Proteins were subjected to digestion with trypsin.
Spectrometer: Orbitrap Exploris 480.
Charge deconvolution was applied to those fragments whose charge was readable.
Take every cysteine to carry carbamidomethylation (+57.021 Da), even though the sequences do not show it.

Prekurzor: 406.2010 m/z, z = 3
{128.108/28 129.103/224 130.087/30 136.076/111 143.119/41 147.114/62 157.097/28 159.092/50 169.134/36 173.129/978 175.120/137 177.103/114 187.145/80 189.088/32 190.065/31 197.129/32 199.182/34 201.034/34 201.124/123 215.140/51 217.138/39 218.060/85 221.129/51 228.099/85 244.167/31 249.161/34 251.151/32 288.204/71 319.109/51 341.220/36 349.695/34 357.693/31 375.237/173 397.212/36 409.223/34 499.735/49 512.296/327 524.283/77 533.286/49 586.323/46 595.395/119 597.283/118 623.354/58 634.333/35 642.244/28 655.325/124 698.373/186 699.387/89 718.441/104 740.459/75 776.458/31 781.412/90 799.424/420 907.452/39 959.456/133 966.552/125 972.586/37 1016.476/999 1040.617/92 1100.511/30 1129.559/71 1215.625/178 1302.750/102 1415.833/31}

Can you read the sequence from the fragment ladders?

The neutral mass is 1215.581 Da for the 3+ precursor at m/z 406.2010.

Take water plus a proton (19.018) as the start and read the y series from the C-terminus:
y1 175.120: +156.102 = R
y2 288.204: +113.084 = L/I
y3 375.237: +87.033 = S
y4 512.296: +137.059 = H
y5 698.373: +186.077 = W
y6 799.424: +101.051 = T
y7 959.456: +160.032 = C(+57.02)
y8 1016.476: +57.020 = G
y9 1129.559: +113.083 = L/I
Taking the last y ion from MH+ leaves 87.03 = S

The peptide in the match is SLGCTWHSLR, at 1215.582 Da by calculation. These steps cannot tell L from I.

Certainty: 0.99
Identified fragments:
mz,ion
1016.476,y8+
173.129,a2+
799.424,y6+
512.296,y4+
698.373,y5+
375.237,y3+
175.120,y1+
959.456,y7+
201.124,b2+
781.412,y6-H2O+
218.060,internal GC
1129.559,y9+
288.204,y2+
319.109,internal GCT
159.092,imm. W
499.735,y8-H2O++
349.695,y5++
190.065,internal GC-CO